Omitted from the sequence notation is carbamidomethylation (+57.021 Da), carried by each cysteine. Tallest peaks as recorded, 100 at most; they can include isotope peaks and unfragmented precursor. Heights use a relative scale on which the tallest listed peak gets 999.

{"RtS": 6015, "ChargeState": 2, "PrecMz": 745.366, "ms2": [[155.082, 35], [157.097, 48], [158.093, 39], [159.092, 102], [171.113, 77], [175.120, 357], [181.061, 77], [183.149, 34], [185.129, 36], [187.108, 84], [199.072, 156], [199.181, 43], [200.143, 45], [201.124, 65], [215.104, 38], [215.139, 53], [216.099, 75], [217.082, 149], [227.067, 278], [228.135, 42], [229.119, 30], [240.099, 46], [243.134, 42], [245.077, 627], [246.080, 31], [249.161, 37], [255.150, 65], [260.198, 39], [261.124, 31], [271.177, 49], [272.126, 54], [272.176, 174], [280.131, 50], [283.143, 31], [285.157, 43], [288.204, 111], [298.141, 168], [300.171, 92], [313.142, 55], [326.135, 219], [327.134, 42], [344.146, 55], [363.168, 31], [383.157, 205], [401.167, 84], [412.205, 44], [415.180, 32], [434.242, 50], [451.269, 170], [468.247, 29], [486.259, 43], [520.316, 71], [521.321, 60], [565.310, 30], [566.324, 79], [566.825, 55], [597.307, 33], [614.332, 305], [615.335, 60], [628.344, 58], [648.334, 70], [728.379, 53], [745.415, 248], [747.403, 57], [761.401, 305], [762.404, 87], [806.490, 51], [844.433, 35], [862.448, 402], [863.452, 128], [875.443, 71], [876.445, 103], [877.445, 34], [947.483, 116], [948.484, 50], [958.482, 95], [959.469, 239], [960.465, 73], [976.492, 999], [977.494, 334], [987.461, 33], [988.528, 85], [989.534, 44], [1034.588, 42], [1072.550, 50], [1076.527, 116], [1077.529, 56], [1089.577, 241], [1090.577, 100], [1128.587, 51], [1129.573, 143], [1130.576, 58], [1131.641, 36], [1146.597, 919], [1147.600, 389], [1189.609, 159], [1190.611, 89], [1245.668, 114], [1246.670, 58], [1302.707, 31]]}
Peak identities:
y1 175.120
y2 288.204
y3 451.269
y4 614.332
y5 761.401
y6 862.448
y7 976.492
y8 1089.577
y9 1146.597
y10 1245.668
b2 245.077
b3 344.146
b4 401.167
y1-NH3 158.093
y2-NH3 271.177
y3-NH3 434.242
y4-NH3 597.307
y6-H2O 844.433
y7-H2O 958.482
y7-NH3 959.469
y8-NH3 1072.550
y9-H2O 1128.587
y9-NH3 1129.573
b2-H2O 227.067
b3-H2O 326.135
b4-H2O 383.157
a2 217.082
int(VG) 157.097
int(GL) 171.113
int(DV-CO) 187.108
int(DV) 215.104
int(NT) 216.099
int(LN) 228.135
int(DVG) 272.126
int(GLN) 285.157
int(YY) 327.134
int(NTF) 363.168
b2 isotope 246.080
y4 isotope 615.335
y5 isotope 762.404
y6 isotope 863.452
y7-NH3 isotope 960.465
y7 isotope 977.494
y8 isotope 1090.577
y9-NH3 isotope 1130.576
y9 isotope 1147.600
y10 isotope 1246.670
ID: EDVGLNTFYYLR
Confidence in the match: highly likely
Monoisotopic mass: 1488.7249 Da | Explained intensity: 70% | Bonds covered: 10 of 11 | From protein: Arylphorin subunit alpha (A0A8R2C8Y4) | Protein positions: 239-250 | Protein's organism: Bombyx mori | Precursor neutral mass: 1488.717 Da | Order not shown by the fragments: E1-D2

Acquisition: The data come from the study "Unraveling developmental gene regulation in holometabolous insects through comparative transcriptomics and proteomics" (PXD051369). Sampled organism(s): Bombyx mori. Recorded for this sample: material: whole animal; time: pupa, day 3 post-pupation; stage: pupa. The peptides result from digestion with trypsin. Note that the data were acquired on Orbitrap Exploris 480 with HCD fragmentation.